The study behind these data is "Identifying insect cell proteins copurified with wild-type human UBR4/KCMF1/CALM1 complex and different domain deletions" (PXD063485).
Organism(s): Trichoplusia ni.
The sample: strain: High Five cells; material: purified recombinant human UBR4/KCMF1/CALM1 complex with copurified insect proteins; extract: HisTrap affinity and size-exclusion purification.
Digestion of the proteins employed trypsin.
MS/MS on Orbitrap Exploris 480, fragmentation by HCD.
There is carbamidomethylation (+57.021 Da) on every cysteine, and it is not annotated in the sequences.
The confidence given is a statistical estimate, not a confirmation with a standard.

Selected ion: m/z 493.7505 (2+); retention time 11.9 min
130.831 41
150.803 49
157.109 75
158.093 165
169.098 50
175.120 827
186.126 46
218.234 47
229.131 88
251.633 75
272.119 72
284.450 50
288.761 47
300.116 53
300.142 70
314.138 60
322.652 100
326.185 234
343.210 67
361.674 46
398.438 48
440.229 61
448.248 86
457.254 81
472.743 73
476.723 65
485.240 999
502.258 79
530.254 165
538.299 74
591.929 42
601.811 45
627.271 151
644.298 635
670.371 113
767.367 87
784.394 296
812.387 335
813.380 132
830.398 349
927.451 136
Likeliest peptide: RCNVNPAR
Chance of being right: 99%
Not ruled out: none
Modified residues: only the fixed ones; Intensity explained: 79%; Backbone bonds with an ion: 5 of 7; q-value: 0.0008; Species: Trichoplusia ni; Neutral mass: 985.486 Da; Order not fixed by the main ion series: N3-V4, P6-A7
Peak assignments: 485.240 = p-NH3++; 175.120 = y1; 644.298 = b5; 830.398 = y7; 812.387 = b7; 784.394 = a7; 326.185 = y3-NH3; 158.093 = y1-NH3; 530.254 = b4; 627.271 = b5-NH3; 670.371 = y6; 322.652 = b5++; 229.131 = y4++; 457.254 = y4; 502.258 = a4; 157.109 = y1-H2O; 343.210 = y3; 440.229 = y4-NH3; 314.138 = b5-NH3++; 300.116 = b2-NH3; 169.098 = int. PA